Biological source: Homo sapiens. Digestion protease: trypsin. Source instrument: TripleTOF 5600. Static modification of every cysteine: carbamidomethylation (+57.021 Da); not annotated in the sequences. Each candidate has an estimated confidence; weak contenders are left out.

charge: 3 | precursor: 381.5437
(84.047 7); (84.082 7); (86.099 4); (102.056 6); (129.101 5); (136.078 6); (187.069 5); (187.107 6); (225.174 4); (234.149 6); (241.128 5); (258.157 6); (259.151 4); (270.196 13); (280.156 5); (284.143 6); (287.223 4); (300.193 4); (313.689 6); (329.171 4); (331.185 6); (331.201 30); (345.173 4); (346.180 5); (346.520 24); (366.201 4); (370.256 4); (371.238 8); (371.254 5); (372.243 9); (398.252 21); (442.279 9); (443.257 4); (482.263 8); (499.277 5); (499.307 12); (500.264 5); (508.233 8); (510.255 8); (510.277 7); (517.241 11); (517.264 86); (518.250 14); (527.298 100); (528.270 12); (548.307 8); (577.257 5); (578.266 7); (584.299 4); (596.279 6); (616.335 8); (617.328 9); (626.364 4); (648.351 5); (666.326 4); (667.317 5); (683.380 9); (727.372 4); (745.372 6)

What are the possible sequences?
RIQEVGEPSK [high, 99%]

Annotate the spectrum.
84.08 Imm-K-NH3 | 86.10 Imm-L/I | 102.06 Imm-E | 234.15 y2 | 270.20 b2 | 313.69 b5^2+ | 331.20 y3 | 370.26 a3 | 398.25 b3 | 510.28 b4-NH3 | 517.26 y5 | 527.30 b4 | 616.34 y6 | 626.36 b5 | 683.38 b6 | 727.37 y7-H2O | 745.37 y7

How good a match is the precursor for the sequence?
Referenced to the computed m/z of 381.5437, the error is +0.1 ppm.

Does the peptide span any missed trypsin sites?
Uncut after R1; total 1.

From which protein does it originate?
Translocation protein SEC62 (SEC62, Q99442), residues 10 to 19.